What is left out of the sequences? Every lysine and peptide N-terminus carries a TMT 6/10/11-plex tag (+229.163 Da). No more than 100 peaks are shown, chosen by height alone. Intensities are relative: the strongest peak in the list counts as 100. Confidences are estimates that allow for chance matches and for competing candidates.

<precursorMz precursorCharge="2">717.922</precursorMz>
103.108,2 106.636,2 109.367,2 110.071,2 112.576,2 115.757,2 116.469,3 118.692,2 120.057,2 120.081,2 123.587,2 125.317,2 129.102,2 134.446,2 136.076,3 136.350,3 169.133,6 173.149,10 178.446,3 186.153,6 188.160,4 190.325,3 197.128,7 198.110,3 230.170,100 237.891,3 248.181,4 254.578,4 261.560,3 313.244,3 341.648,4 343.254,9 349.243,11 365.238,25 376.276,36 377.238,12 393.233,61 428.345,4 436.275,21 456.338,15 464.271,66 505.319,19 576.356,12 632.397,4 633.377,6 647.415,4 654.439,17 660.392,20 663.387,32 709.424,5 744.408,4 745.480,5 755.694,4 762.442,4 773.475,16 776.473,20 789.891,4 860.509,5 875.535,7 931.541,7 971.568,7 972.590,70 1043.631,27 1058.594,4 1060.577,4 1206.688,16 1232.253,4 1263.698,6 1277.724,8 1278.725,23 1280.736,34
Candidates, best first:
1) FSPLQQEK, 95%
PTMs: only the fixed ones | Formula: C60[13C]8H109N13[15N]2O18 | Bond coverage: 5 of 7 | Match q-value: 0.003 | Stretches of unproven order: P3-Q5
Identified fragments:
ion	m/z
imm. F	120.081
whole tag	230.170
a1	349.243
y1	376.276
b1	377.238
a2	436.275
b2	464.271
y2	505.319
y3	633.377
y4-NH3	744.408
y6	971.568

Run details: The sample was obtained from Canis lupus familiaris. Experimental condition: strain: MDCK-II. The proteins had been digested by trypsin. Spectra were acquired on Orbitrap Fusion Lumos.